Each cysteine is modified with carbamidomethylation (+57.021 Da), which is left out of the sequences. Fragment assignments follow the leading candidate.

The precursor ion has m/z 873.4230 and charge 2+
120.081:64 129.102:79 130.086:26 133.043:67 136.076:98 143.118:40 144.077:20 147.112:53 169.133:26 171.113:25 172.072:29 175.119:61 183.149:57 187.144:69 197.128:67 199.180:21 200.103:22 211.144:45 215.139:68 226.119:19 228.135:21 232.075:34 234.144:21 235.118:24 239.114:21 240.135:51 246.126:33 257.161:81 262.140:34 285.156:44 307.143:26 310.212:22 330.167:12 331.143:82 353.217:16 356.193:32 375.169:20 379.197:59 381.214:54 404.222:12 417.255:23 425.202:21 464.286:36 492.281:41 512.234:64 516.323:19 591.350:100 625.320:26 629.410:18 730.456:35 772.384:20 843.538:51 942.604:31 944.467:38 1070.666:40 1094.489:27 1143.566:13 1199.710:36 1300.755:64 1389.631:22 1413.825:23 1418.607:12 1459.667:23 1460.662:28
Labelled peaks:
147.112  y1+ +K
262.140  y2+ +D
425.202  y3+ +Y
512.234  y4+ +S
625.320  y5+ +I
772.384  y6+ +F
944.467  y8+ +AT
1143.566  y10+ +AQ
1418.607  y12+ +DC
215.139  b2+ +IT
129.102  y1-H2O+
130.086  y1-NH3+
197.128  b2-H2O+
310.212  b3-H2O+
187.144  a2+
330.167  internal TLD
120.081  imm(F)
133.043  imm(C(cam))
136.076  imm(Y)
First choice: ITLDCAQATFISYDK [0.99]
Monoisotopic mass: 1744.8342 Da
Matched intensity: 35%
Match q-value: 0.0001
Protein's organism: Homo sapiens
Neutral mass: 1744.831 Da
Residues whose order the peaks leave open: I1-T2, D4-C5, A6-Q7, A8-T9

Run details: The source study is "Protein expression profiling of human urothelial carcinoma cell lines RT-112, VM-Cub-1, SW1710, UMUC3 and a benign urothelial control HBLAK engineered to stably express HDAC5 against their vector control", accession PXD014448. Taxonomy: Homo sapiens. Sample details: strain: RT-112; material: cultured cells; genotype: HDAC5 overexpression (lentiviral); health: urothelial carcinoma; medium: DMEM GlutaMAX with 10% fetal calf serum. Digest: trypsin. The measurements used Q Exactive as the mass spectrometer and HCD for fragmentation.